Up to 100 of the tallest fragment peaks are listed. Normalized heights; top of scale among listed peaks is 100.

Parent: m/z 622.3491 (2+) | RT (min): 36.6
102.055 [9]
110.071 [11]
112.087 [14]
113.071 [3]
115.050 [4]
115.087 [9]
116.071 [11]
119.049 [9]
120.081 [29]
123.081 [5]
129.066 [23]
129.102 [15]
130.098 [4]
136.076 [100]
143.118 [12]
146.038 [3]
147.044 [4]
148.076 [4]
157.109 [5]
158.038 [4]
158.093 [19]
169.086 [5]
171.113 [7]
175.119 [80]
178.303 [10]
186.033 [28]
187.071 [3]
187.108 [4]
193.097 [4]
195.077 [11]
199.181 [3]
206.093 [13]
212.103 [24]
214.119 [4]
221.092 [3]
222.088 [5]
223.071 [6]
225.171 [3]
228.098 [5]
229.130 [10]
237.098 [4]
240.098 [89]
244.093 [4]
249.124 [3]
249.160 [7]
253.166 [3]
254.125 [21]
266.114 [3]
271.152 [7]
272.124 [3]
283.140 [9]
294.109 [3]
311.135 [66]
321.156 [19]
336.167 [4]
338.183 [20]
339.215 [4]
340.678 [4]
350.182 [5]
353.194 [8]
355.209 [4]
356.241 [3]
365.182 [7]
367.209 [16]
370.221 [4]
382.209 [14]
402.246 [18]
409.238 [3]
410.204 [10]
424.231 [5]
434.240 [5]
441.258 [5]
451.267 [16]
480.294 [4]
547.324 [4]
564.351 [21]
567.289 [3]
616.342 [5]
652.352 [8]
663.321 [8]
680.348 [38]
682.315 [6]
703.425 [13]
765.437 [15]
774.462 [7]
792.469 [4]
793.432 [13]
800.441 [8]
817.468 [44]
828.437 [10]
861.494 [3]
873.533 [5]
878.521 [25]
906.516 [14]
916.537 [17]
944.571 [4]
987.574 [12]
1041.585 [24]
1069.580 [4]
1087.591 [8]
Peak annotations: y(1) +R 175.119; y(2) +Y 338.183; y(3) +L 451.267; y(4) +L 564.351; b(2) +[-17.0265]-QQ 240.098; b(3) +A 311.135; b(4) +V 410.204; b(6) +NR 680.348; b(6)++ 340.678; b(7) +L 793.432; b(8) +L 906.516; b(9) +Y 1069.580; y(1)-H2O 157.109; y(1)-NH3 158.093; y(2)-NH3 321.156; y(3)-NH3 434.240; y(4)-NH3 547.324; y(5)-NH3 703.425; y(6)-NH3 817.468; y(6)-NH3++ 409.238; y(7)-NH3 916.537; y(8)-NH3 987.574; b(2)-H2O 222.088; b(2)-NH3 223.071; b(3)-NH3 294.109; b(6)-NH3 663.321; a(2) 212.103; a(3) 283.140; a(4) 382.209; a(6) 652.352; a(7) 765.437; a(8) 878.521; a(9) 1041.585; internal AV-CO 143.118; internal AV 171.113; internal VN 214.119; internal NR 271.152; internal VNR 370.221; internal AVNR 441.258; Imm-R-NH3 112.087; Imm-Y 136.076
Ranking:
* [-17.0265]-QQAVNRLLYR	very strong
Modified residues: cyclisation to pyroglutamate on the N-terminus; Formula: C55H90N18O15; Mass error: +0.3 ppm; Matched intensity: 65%; Bond coverage: 7 of 9; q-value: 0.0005; Measured neutral mass: 1242.684 Da; Residues the ladder does not order: Q1-Q2, N5-R6

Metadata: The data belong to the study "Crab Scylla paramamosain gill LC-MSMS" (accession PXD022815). The specimen is from Scylla paramamosain. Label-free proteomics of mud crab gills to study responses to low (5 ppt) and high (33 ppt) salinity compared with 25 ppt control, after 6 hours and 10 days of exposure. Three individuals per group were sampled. The protease here was trypsin. Spectra were acquired by HCD fragmentation; the instrument was Orbitrap Fusion Lumos.